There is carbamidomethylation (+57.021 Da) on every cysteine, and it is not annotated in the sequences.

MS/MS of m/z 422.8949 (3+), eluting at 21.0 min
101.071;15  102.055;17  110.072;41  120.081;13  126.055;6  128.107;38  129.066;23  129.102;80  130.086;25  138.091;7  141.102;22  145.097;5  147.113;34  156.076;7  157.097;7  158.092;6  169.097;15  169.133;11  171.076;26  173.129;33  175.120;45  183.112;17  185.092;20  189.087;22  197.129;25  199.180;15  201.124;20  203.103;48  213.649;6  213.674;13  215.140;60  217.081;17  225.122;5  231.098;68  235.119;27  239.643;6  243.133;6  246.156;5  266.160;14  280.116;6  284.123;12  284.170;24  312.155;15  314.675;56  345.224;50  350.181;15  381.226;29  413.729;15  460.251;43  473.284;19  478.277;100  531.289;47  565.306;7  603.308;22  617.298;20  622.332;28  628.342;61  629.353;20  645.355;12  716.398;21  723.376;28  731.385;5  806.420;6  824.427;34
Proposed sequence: VTEITTGSPPHK (0.99)
Chemical formula: C55H91N15O19 | Precursor error: +1.0 ppm | Share of listed intensity explained: 38% | Cleavages seen: 9 of 11 | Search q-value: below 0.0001 | Order taken from the database: V1-T2, E3-I4
Fragment annotation:
102.055  imm E
110.072  imm H
129.102  y1-H2O
130.086  y1-NH3
147.113  y1
173.129  a2
183.112  b2-H2O
201.124  b2
239.643  y4++
266.160  y2-H2O
284.170  y2
312.155  b3-H2O
381.226  y3
460.251  y9-H2O++
478.277  y4
565.306  y5
622.332  y6
723.376  y7
806.420  y8-H2O
824.427  y8

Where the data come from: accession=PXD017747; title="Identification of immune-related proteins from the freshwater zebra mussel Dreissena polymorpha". The analysed material came from Dreissena polymorpha. Proteins were cut into peptides with trypsin. Mass spectrometer used: Q Exactive HF.